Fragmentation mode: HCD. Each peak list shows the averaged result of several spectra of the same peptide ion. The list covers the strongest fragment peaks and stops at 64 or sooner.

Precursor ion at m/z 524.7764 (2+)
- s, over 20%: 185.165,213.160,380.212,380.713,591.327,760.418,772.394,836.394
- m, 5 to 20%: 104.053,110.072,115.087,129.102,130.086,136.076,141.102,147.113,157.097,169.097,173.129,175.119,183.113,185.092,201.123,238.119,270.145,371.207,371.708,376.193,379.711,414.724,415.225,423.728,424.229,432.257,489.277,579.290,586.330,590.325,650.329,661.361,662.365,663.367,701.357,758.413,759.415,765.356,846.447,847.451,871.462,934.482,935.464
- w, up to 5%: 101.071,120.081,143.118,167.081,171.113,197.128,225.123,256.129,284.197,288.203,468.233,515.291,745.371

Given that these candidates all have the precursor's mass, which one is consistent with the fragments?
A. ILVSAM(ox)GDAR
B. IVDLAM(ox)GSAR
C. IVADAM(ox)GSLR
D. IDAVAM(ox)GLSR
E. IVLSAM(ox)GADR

IVADAM(ox)GSLR, listed as C. Matches (b and y ions) = 3 for A, 5 for B, 11 for C, 6 for D and 6 for E.

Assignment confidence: 0.99
Ions assigned:
  104.053 imm(M)
  175.119 y1
  185.165 a2
  213.160 b2
  284.197 b3
  288.203 y2
  415.225 y4-NH3
  432.257 y4
  468.233 y9++
  515.291 y5-CH4SO
  579.290 y5
  586.330 y6-CH4SO
  650.329 y6
  701.357 y7-CH4SO
  765.356 y7
  772.394 y8-CH4SO
  836.394 y8
  871.462 y9-CH4SO
  935.464 y9